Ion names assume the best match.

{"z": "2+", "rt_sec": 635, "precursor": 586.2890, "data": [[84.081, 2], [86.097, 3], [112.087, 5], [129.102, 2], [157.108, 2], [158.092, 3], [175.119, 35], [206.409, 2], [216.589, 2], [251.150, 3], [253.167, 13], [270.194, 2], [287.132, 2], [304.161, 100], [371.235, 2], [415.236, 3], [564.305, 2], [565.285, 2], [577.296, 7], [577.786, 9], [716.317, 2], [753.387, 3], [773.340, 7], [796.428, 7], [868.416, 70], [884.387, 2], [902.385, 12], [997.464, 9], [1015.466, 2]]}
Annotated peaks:
175.119 → y1 +R
304.161 → y2 +E
716.317 → y6
773.340 → y7 +G
902.385 → y8 +E
270.194 → b2 +LR
753.387 → b7
868.416 → b8 +D
997.464 → b9 +E
157.108 → y1-H2O
158.092 → y1-NH3
287.132 → y2-NH3
884.387 → y8-H2O
253.167 → b2-NH3
371.235 → a3
577.786 → precursor-NH3 2+
86.097 → immonium L/I
112.087 → immonium R-NH3
Ranked matches:
  LREGPAEDER | very strong, 99%
Modified residues: none | Calculated mass: 1170.5629 Da | Error: +0.5 ppm | Matched intensity: 89% | Cleavages seen: 6 of 9 | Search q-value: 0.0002 | From protein: Two-component system response regulator (FRAAL2290, Q0RNE9) | Residues: 109-118 | Taxon: Frankia alni

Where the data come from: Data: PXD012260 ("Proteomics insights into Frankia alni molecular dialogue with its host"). The specimen is from Frankia alni ACN14a. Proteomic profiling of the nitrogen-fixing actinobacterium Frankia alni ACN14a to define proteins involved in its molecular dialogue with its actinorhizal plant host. The digestion used trypsin. Which instrument? Q Exactive.